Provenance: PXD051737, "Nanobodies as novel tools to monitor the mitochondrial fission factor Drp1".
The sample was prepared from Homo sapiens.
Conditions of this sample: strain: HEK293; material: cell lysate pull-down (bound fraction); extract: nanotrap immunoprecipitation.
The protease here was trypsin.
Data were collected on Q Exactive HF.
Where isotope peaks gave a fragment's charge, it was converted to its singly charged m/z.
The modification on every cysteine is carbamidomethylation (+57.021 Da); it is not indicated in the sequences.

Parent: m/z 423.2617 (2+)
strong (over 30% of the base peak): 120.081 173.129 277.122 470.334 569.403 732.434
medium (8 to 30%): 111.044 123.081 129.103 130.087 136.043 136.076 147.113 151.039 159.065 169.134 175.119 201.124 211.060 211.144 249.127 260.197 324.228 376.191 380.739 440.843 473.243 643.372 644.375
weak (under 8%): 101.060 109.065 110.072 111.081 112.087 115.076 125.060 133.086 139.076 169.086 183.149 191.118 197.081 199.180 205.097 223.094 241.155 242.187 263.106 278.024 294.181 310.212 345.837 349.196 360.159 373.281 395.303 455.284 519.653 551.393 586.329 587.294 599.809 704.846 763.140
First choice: LM(+31.99)VPLLK - 0.90
Modifications: dioxidation on M2 | Chemical formula: C39H72N8O10S | Monoisotopic mass: 844.5092 Da | Explained intensity: 58% | Cleavages seen: 6 of 6 | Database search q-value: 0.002 | Residues whose order the peaks leave open: none
Matched peaks:
m/z 129.10: y1-H2O
m/z 130.09: y1-NH3
m/z 147.11: y1
m/z 183.15: PL-CO internal
m/z 211.14: PL internal
m/z 242.19: y2-H2O
m/z 249.13: a2
m/z 260.20: y2
m/z 263.11: M(+31.99)V internal
m/z 277.12: b2
m/z 310.21: VPL internal
m/z 324.23: PLL internal
m/z 360.16: M(+31.99)VP internal
m/z 373.28: y3
m/z 376.19: b3
m/z 470.33: y4
m/z 473.24: b4
m/z 569.40: y5
m/z 586.33: b5
m/z 732.43: y6